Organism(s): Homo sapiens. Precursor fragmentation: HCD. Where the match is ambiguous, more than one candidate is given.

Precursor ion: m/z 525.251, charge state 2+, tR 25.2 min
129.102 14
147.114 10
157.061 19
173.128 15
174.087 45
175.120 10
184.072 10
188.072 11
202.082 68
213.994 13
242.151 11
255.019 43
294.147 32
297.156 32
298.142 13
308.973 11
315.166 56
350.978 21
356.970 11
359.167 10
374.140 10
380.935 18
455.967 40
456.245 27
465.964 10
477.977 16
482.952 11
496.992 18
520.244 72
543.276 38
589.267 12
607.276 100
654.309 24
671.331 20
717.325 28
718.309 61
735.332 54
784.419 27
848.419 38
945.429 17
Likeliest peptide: NSLQSPEM(ox)K (secure)
Modified residues: oxidation on M8; Chemical formula: C42H72N12O17S; Calculated mass: 1048.4859 Da; Bonds covered: 6 of 8; Protein's organism: Homo sapiens; Neutral mass: 1048.487 Da
Explained peaks: 129.10 -> y1-H2O+, 147.11 -> y1+, 174.09 -> a2+, 184.07 -> b2-H2O+, 202.08 -> b2+, 242.15 -> int. LQ, 294.15 -> y2+, 297.16 -> b3-H2O+, 298.14 -> b3-NH3+, 315.17 -> b3+, 359.17 -> y6-H2O++, 374.14 -> int. PEM(ox), 456.25 -> y4-CH4SO+, 520.24 -> y4+, 543.28 -> y5-CH4SO+, 589.27 -> y5-H2O+, 607.28 -> y5+, 717.33 -> y6-H2O+, 718.31 -> y6-NH3+, 735.33 -> y6+, 784.42 -> y7-CH4SO+, 848.42 -> y7+